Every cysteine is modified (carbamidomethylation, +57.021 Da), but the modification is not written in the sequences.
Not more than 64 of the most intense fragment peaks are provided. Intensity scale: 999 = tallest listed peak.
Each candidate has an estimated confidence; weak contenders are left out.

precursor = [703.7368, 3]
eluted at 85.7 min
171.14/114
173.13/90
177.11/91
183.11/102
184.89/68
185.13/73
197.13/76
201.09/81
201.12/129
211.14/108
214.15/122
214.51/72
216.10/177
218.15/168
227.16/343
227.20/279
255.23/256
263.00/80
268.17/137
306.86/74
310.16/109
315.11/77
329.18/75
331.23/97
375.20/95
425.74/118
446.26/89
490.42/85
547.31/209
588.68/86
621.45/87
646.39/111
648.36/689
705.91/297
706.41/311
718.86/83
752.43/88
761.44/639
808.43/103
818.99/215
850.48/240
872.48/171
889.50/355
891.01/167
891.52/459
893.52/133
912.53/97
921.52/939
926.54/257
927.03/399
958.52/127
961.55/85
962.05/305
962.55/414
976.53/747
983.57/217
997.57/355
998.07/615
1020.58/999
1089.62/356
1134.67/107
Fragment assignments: 1020.58 b10, 921.52 b9, 976.53 y9, 648.36 y6, 761.44 y7, 1089.62 y10, 889.50 y8, 850.48 b8, 547.31 y5, 216.10 int(SQ), 872.48 y8-NH3, 218.15 y2, 893.52 a9, 201.12 y2-NH3, 958.52 y9-H2O, 425.74 b8++, 646.39 b6, 331.23 y3, 375.20 int(FGAV), 446.26 y4, 329.18 int(LSQ), 185.13 int(IA)
Peptide: KIGIYAFGAVLSQLTTDIAK [very high, 99%]
PTMs: none; Calculated mass: 2108.1881 Da; Precursor error: +0.2 ppm; Matched intensity: 49%; Cleavages seen: 12 of 19; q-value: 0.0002; Order not fixed by the main ion series: K1-A6, F7-G8, A19-K20

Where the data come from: The sample is from Drosophila melanogaster. Sample conditions: material: ovary; extract: streptavidin-enriched biotinylated peptides. Enzymatic digestion was performed using trypsin. The instrument was Orbitrap Eclipse, and the fragmentation method was HCD.